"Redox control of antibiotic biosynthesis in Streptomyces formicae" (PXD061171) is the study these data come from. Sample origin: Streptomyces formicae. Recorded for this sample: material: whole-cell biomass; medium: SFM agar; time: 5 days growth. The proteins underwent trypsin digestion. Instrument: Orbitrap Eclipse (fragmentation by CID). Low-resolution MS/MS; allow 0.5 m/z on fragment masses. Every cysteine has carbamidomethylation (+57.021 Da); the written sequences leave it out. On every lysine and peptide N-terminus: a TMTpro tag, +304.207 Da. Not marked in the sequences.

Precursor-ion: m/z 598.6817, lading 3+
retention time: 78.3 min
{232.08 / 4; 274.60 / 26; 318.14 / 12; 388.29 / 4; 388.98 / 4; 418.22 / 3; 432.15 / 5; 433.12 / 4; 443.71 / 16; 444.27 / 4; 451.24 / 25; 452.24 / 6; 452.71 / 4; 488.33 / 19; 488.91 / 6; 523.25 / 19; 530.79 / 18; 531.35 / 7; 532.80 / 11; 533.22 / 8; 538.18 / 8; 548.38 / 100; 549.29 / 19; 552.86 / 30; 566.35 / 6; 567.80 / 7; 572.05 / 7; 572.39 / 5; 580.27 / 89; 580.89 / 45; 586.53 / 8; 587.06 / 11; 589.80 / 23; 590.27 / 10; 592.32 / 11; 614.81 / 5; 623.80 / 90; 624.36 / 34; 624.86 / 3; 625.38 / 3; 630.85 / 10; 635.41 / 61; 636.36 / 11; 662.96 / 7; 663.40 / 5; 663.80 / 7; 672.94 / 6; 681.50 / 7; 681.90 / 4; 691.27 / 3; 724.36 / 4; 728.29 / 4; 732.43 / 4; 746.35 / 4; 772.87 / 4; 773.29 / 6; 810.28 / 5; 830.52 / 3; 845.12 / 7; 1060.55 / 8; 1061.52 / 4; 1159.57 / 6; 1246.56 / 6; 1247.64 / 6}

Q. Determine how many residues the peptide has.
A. 11 residues in total.

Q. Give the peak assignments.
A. [(451.24, "y1"), (548.38, "y2"), (274.60, "y2++"), (635.41, "y3"), (318.14, "y3++"), (523.25, "b2"), (830.52, "b5"), (1060.55, "b7"), (1159.57, "b8"), (580.27, "b8++"), (1246.56, "b9"), (623.80, "b9++"), (614.81, "b9-H2O++"), (592.32, "a3"), (549.29, "y2 isotope"), (1061.52, "b7 isotope"), (1247.64, "b9 isotope")]

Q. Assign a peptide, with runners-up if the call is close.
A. FAPPLDDVSPK (confidence 99%)